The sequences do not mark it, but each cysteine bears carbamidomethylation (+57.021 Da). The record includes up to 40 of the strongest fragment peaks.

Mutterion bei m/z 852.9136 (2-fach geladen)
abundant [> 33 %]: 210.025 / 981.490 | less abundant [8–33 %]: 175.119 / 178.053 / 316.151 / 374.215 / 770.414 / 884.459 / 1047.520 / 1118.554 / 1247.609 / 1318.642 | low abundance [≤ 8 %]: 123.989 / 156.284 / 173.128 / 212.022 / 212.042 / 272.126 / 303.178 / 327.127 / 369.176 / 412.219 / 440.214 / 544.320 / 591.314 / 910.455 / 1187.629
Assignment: SLDAAEAYNPEGIAQR
Assignment confidence: confident
Elemental formula: C72H113N21O27; Calculated mass: 1703.8115 Da; Mass error: +0.7 ppm; Explained intensity: 45%; Cleavages seen: 11 of 15; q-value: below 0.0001; Measured neutral mass: 1703.813 Da; Residues whose order the peaks leave open: S1-D3, P10-E11, G12-I13
Interpreted peaks: y7 (770.414); y10 (1118.554); y8 (884.459); y9 (1047.520); y11 (1247.609); b3 (316.151); y1 (175.119); y3 (374.215); y12 (1318.642); a2 (173.128); y5 (544.320); int. AAE (272.126); b4-H2O (369.176); b5-H2O (440.214); y2 (303.178)

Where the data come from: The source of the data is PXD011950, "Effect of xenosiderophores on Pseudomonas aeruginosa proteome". Sample from Pseudomonas aeruginosa PAO1. Conditions of this sample: strain: PAO1; material: cell lysate; medium: iron-starvation medium. Digestion: trypsin. Data acquired on Q Exactive.